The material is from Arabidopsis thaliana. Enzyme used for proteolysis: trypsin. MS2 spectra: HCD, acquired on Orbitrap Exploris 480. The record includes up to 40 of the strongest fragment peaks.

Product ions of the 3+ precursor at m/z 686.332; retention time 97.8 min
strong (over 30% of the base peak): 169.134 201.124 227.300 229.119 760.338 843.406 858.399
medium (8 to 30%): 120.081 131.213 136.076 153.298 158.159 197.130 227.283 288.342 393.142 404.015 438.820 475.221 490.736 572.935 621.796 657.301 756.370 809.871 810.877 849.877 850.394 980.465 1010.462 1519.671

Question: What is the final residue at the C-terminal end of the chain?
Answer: Arginine, symbol R.

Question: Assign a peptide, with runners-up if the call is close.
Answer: DLLPVYDNFHSVYTSMR
Confidence in the match: 99%
Could also be: -

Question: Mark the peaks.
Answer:
  201.124 a2
  229.119 b2
  843.406 y7
  169.134 PV-28 internal
  858.399 y14^2+
  760.338 y12^2+
  980.465 y8
  197.130 PV internal
  657.301 y5
  136.076 Imm-Y
  756.370 y6
  1519.671 y12
  809.871 y13^2+
  490.736 y8^2+
  393.142 YDN internal
  120.081 Imm-F
  475.221 PVYD internal

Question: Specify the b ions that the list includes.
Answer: b2.

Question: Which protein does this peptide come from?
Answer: Autophagy-related protein 18h (ATG18H, Q8H1Q5), residues 733 to 749; number of other genes with the same peptide: 1.

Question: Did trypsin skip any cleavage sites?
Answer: No.